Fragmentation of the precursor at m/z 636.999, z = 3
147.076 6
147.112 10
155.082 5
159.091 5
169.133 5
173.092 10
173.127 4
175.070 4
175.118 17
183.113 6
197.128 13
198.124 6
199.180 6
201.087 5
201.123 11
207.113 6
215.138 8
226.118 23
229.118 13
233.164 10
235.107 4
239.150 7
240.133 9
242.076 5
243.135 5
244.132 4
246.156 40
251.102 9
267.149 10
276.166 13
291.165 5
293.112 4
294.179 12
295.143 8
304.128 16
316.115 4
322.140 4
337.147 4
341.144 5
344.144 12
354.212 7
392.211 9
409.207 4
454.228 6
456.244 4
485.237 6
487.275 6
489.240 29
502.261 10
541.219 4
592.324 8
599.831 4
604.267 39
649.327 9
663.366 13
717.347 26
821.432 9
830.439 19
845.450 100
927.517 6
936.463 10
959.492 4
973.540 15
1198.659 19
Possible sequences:
1) SSFFIEPQKPVFPETR | 99%
Modifications: none
Share of listed intensity explained: 33%
From protein: Chromosome alignment-maintaining phosphoprotein 1 (CHAMP1, Q96JM3)
Protein positions: 482-497
Protein's organism: Homo sapiens
Neutral mass: 1907.975 Da
Matched peaks: {"147.076": "a2", "175.070": "b2", "175.118": "y1", "276.166": "y2", "304.128": "b3-18", "322.140": "b3", "354.212": "internal PQK", "485.237": "y4-17", "487.275": "y8(2+)", "502.261": "y4", "599.831": "y10(2+)", "649.327": "y5", "845.450": "y7", "973.540": "y8", "1198.659": "y10"}

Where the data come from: Organism of origin: Homo sapiens. The sample was digested using trypsin. Spectra from Q Exactive HF. Note that fragments of known charge are reported as if singly charged.